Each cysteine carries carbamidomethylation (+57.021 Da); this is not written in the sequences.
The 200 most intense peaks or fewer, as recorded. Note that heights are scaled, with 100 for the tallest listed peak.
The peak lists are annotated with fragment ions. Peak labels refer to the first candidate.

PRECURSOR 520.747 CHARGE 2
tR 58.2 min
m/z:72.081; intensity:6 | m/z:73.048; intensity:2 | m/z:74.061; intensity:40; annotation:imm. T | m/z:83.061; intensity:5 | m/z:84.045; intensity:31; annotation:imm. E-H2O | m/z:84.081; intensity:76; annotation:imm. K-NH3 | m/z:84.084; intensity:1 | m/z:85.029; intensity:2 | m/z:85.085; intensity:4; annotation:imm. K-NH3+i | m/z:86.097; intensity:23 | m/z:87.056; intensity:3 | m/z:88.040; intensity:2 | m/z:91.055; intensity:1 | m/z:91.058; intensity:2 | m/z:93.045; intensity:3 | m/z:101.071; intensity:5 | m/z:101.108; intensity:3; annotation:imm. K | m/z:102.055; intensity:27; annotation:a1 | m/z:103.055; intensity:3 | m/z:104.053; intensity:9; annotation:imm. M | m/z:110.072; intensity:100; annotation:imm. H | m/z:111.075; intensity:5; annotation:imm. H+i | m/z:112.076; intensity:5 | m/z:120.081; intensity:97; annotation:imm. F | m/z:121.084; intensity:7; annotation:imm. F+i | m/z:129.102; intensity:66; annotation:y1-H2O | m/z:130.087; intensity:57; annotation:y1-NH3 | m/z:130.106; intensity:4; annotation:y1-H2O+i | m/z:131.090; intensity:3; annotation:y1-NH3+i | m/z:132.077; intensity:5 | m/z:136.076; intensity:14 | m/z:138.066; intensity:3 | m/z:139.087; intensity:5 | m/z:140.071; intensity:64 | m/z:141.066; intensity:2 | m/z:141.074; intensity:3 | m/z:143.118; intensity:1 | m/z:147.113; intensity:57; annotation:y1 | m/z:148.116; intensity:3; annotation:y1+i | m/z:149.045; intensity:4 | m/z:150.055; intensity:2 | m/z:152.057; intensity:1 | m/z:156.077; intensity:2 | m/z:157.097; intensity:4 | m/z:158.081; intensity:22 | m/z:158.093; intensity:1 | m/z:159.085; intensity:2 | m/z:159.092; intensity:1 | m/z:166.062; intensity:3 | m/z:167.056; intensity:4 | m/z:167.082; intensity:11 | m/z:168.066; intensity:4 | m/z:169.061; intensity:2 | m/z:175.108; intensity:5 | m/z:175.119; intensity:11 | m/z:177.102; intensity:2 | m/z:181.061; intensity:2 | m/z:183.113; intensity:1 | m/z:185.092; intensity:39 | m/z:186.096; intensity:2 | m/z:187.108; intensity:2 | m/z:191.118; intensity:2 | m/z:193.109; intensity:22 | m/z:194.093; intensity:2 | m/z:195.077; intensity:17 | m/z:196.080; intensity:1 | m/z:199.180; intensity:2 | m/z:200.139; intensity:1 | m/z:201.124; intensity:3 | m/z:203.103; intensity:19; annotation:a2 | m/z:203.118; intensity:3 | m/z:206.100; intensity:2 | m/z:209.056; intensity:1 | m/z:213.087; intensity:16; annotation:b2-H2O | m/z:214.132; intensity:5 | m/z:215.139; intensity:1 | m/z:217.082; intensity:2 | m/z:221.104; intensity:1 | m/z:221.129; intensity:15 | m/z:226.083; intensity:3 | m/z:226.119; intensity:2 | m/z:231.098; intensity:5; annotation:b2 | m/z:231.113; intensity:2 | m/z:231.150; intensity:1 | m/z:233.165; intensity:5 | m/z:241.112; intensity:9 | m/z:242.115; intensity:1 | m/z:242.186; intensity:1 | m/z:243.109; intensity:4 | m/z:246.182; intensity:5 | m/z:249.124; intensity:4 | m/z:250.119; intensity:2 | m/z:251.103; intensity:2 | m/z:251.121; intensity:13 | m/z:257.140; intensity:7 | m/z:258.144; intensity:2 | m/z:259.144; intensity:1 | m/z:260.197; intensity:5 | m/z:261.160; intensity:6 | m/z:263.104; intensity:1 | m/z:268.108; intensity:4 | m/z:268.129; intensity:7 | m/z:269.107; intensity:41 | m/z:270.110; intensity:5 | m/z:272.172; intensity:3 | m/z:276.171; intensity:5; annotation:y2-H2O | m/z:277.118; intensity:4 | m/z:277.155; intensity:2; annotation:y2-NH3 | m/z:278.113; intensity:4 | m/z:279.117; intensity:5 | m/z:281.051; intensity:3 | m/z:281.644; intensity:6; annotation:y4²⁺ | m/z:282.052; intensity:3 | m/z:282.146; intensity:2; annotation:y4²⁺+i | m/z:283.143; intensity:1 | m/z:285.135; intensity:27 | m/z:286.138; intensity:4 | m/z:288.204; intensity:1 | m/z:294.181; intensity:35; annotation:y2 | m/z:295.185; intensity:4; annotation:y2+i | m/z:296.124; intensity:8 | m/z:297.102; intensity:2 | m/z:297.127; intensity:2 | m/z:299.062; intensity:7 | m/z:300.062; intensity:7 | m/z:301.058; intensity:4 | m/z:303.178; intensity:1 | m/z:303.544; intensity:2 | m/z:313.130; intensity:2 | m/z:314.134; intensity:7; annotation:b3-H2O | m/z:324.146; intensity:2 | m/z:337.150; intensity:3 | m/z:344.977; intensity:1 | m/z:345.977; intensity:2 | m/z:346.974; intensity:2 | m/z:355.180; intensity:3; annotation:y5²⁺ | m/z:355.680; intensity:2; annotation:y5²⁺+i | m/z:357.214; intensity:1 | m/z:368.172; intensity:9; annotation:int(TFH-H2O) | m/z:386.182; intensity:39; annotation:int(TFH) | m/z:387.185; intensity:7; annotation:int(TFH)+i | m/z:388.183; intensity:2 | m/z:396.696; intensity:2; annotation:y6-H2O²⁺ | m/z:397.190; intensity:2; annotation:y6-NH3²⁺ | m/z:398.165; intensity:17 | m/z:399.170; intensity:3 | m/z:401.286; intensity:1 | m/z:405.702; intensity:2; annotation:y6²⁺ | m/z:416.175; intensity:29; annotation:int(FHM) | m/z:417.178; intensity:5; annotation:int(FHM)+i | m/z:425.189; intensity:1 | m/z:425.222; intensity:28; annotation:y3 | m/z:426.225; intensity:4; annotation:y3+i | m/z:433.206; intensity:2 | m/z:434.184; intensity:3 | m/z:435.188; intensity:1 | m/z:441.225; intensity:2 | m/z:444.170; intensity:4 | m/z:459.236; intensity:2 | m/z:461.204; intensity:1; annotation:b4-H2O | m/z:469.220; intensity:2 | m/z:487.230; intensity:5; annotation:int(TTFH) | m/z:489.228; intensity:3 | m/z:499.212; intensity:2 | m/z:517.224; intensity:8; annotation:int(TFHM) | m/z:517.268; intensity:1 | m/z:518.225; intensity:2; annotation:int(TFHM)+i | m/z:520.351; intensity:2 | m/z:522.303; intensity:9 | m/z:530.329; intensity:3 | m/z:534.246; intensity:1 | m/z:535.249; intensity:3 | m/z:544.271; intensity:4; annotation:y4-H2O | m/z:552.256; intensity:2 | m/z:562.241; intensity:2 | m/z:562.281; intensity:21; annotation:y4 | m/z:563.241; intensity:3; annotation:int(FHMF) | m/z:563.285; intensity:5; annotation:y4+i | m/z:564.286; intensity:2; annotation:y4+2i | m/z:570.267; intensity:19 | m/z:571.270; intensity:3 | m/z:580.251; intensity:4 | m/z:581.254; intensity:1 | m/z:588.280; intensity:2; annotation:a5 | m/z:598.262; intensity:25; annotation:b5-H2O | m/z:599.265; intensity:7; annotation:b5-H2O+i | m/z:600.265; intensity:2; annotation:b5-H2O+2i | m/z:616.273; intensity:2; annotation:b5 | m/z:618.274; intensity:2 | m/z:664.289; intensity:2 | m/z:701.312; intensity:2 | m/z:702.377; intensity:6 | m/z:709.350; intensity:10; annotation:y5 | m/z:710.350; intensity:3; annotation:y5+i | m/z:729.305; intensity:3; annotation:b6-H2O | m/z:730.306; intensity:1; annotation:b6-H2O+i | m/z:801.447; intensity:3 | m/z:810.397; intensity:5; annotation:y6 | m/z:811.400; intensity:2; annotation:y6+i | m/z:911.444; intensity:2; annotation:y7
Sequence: ETTFHMFK (high, 99%)
Elemental formula: C48H69N11O13S
Theoretical neutral mass: 1039.4797 Da
Bonds covered: 7 of 7
Observed mass: 1039.479 Da
Residues the ladder does not order: none

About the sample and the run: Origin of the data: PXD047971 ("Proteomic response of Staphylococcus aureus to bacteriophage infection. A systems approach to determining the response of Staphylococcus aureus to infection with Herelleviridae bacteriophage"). This one is from Staphylococcus aureus. Sample details: strain: SA191REV (sequence type 239); material: cells; medium: LB. Digestion of the proteins employed trypsin. Spectrometer: Q Exactive HF.